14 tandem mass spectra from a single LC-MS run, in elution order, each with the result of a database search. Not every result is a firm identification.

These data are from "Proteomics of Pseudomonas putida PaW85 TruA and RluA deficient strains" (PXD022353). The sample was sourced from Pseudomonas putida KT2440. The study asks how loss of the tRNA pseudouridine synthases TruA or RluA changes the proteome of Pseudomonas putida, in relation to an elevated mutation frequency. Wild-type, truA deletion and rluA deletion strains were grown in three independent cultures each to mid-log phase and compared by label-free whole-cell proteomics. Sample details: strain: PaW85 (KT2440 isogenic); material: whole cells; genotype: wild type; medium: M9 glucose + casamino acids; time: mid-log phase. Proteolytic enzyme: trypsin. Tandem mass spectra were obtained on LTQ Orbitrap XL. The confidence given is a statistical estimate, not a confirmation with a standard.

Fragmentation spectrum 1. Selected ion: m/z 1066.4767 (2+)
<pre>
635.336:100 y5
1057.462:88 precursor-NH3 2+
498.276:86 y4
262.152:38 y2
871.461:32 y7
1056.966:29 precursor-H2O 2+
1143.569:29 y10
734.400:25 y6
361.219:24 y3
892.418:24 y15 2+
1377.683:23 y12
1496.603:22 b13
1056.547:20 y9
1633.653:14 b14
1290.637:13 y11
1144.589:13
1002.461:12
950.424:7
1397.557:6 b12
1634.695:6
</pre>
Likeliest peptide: TMDEYNSFSGQHVHHVSR picked at isotope +1
Reliability: 98%

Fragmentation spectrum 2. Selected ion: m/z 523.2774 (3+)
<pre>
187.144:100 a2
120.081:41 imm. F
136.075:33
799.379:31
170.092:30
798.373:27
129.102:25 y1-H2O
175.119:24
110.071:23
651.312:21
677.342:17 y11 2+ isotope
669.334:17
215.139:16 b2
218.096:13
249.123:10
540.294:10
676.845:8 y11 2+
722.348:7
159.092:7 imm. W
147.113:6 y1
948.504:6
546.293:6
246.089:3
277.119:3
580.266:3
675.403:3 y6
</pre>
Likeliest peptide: TIFEQSWATKLDK picked at isotope +1
Reliability: 90%

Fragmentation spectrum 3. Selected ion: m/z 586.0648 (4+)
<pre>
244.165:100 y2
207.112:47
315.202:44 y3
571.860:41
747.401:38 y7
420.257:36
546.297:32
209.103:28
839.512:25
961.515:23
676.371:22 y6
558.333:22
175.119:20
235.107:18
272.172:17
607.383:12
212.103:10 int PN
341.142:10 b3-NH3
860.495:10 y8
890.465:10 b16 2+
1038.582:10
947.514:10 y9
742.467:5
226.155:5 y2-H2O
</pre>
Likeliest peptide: QQTIKPDGKPNWSLADFVAPK picked at isotope +1
Reliability: 90%

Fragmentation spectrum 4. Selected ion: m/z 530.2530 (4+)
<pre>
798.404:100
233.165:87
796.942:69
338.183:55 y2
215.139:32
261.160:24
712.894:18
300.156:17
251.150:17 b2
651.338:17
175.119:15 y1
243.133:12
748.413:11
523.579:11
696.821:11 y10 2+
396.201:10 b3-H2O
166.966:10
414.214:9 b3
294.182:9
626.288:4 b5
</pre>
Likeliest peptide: HLYPDVTDRFSWFDYR picked at isotope +1
Reliability: 85%
Other contenders: other, 15%

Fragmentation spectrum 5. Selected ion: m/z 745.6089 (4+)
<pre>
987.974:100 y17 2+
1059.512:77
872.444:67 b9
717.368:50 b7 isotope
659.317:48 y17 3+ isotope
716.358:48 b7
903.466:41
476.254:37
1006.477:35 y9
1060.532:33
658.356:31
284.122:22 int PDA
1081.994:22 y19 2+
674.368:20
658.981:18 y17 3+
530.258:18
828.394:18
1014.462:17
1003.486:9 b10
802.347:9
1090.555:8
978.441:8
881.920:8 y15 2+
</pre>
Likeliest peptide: KEGTVNSVGMPDAWANWKGTWEDLASK picked at isotope +2
Reliability: 60%
Other contenders: other, 40%

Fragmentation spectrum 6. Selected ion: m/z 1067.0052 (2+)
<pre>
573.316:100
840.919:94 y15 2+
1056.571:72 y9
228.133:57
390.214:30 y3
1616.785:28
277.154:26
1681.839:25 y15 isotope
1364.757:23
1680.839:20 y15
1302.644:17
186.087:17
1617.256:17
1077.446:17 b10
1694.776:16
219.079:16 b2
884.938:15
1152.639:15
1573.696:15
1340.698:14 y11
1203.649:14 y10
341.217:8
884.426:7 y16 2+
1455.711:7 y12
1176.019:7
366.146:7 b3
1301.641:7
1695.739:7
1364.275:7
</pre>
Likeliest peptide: AM(ox)FSPGADHFPVVELEGWK
Reliability: 55%
Other contenders: SMFSPGADHFPVVELEGWK, 30%
The fragments do not clearly separate these candidates.

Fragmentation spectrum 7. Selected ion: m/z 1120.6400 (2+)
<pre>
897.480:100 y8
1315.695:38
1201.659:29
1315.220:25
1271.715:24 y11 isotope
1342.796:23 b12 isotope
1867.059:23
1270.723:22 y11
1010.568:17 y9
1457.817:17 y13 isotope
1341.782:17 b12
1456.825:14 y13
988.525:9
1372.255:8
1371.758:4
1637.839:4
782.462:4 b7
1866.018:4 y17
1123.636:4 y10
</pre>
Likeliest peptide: KLMPQALSVFILPPSQEALR picked at isotope +2
Reliability: 90%

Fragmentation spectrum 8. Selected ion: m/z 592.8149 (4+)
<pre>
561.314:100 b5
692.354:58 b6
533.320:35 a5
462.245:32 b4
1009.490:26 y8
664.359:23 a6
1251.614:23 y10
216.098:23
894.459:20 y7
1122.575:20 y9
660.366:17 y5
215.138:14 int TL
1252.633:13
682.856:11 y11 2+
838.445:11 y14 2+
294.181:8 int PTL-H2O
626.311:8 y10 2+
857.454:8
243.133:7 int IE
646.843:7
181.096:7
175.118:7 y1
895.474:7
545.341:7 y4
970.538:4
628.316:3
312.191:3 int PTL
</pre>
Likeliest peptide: RGTFVMPTLIELDSFDELKR picked at isotope +1
Reliability: 99%

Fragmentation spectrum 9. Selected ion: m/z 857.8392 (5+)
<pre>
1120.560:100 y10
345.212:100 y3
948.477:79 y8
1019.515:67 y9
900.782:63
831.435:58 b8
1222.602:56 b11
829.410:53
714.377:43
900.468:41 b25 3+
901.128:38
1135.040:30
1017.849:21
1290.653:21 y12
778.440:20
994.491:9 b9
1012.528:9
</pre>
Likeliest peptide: KANFADAIYLDPLTHTKIEEVGSANFFGITANNEFVTPK picked at isotope +2
Reliability: 55%
Other contenders: other, 45%

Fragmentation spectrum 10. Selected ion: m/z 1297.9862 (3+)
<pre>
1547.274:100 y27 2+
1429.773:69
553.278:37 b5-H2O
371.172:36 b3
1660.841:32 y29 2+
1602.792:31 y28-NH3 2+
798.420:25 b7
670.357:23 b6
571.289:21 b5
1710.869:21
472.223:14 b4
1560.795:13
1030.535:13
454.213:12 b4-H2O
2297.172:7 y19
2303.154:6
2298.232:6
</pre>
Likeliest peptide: C(cam)PLTVVQPDADEVVAPQLVYEWSDSLSRPHELLK picked at isotope +1
Reliability: 30%
Other contenders: C(cam)PITVVQPDADEVVAPQLVYEWSDSLSRPHELLK picked at isotope +1, 30%; other, 40%
Mass alone cannot separate the I and L versions.

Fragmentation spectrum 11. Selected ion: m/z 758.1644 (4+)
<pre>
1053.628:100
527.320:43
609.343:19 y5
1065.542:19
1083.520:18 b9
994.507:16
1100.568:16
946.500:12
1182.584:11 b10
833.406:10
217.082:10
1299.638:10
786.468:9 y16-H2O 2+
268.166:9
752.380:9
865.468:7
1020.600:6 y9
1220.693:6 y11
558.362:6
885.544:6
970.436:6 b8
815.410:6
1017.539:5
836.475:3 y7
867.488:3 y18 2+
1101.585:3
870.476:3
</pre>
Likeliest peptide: SQQFQHDVLVIGSGAAGLSLALNLPSHLR picked at isotope +1
Reliability: 90%

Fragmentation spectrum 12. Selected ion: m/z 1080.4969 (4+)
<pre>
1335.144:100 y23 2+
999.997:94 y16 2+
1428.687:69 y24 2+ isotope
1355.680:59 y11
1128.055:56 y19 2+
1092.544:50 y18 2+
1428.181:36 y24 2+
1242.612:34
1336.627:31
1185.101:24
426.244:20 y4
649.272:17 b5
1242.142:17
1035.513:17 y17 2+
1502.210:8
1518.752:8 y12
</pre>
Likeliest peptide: LNC(cam)NFFYNDQFWGEDLANAPFVHYPNEQWFKPGPR picked at isotope +1
Reliability: 85%
Other contenders: other, 15%

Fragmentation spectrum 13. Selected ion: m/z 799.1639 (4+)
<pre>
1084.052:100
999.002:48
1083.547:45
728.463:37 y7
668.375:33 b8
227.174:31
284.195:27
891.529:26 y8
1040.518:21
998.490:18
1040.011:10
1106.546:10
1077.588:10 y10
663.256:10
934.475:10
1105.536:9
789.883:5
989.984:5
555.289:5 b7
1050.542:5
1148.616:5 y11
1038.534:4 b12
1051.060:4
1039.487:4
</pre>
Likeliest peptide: GAGLNAAIPDSAYEAVGASLGSAADAYGAQLVLK picked at isotope +2
Reliability: 30%
Other contenders: GAGLNAAIPDSAYEAVGASIGSAADAYGAQLVLK picked at isotope +2, 30%; other, 40%
Mass alone cannot separate the I and L versions.

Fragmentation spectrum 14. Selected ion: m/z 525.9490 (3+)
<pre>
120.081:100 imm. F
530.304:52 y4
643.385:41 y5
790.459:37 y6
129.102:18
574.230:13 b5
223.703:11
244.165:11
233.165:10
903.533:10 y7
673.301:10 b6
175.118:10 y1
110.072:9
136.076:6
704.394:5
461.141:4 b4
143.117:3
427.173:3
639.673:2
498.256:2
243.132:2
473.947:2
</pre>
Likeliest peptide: N(deam)ANC(cam)LVIFINQIR
Reliability: 60%
Other contenders: NAN(deam)C(cam)LVIFINQIR, 35%
The doubt is over which residue is modified.